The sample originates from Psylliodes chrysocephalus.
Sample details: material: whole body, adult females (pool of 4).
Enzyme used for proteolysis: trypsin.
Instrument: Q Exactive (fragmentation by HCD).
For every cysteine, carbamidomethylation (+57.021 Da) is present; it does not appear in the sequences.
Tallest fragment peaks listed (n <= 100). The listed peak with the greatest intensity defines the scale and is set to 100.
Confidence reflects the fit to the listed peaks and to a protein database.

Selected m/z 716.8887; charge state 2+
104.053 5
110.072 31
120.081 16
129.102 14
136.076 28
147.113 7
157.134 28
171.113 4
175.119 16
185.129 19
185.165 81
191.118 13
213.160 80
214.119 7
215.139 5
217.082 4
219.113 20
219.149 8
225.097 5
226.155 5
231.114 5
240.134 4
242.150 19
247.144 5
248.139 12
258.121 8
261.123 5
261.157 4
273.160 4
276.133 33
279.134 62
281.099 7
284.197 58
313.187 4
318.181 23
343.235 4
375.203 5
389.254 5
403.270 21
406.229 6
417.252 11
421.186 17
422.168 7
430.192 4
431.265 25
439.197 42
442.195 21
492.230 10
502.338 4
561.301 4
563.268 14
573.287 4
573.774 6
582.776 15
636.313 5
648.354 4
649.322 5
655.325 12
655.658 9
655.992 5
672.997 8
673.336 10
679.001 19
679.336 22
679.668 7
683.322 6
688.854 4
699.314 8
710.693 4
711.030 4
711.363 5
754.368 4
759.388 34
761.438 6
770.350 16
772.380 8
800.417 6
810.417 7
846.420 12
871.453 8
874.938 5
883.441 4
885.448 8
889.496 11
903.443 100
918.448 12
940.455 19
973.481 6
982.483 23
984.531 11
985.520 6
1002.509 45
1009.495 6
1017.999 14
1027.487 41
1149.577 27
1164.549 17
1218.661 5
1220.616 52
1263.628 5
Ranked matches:
* IVAFVGSPVASEEK: very high
Chemical formula: C65H105N15O21
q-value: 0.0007
Source protein: 26S proteasome non-ATPase regulatory subunit 4 (PSYICH_LOCUS8444, A0A9P0CSQ2)
Protein positions: 108-121
Protein's organism: Psylliodes chrysocephalus
Observed mass: 1431.763 Da
Explained peaks:
147.113	y1
492.230	y4
563.268	y5
759.388	y7
846.420	y8
903.443	y9
1002.509	y10
1149.577	y11
1220.616	y12
213.160	b2
284.197	b3
431.265	b4
129.102	y1-18
185.165	a2
403.270	a4
318.181	internal VAF
375.203	internal AFVG
417.252	internal VAFV
120.081	immonium F
Further peaks fit a co-eluting peptide: VNDTIQLEIATSK, charge 2, m/z 716.39; its peaks: b2 214.119, y4 406.229, b4 430.192, y6 648.354, y7 761.438, y8 889.496, y11 1218.661